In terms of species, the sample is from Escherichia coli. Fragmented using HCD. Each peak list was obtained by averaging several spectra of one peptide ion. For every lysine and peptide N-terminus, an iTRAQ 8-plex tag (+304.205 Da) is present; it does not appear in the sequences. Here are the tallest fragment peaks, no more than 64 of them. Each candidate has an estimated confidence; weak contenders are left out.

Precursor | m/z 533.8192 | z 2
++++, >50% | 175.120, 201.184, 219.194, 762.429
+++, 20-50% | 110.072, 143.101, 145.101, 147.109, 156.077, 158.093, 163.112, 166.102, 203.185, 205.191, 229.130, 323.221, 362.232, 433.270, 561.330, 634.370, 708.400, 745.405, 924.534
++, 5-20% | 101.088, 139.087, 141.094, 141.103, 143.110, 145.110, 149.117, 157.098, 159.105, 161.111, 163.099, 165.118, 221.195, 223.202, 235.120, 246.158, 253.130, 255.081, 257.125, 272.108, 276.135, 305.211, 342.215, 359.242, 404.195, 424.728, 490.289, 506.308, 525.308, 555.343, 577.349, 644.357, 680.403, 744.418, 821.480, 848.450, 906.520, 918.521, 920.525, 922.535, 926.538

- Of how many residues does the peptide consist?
  Length: 7 residues.

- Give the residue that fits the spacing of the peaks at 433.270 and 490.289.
  The separation is 57.019, consistent with glycine (G) at residue mass 57.021.

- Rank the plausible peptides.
  QGAFIAR (secure, 99%)

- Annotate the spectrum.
  y1 175.120, y2 246.158, y3 359.242, y4 506.308, y5 577.349, y6 634.370, b1 433.270, b2 490.289, b3 561.330, b4 708.400, b5 821.480, y1-NH3 158.093, y2-NH3 229.130, y3-NH3 342.215, a4 680.403, parent-NH3++ 525.308, int. GAF 276.135, intact tag 305.211

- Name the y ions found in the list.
  y1, y2, y3, y4, y5 and y6.

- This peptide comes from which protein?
  2,3,4,5-tetrahydropyridine-2,6-dicarboxylate N-succinyltransferase (dapD, P0A9D8), residues 113 to 119.

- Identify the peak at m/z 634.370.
  What appears at m/z 634.370 is y6, namely the last 6 residues (GAFIAR), charge 1+.

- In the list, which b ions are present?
  b1, b2, b3, b4 and b5.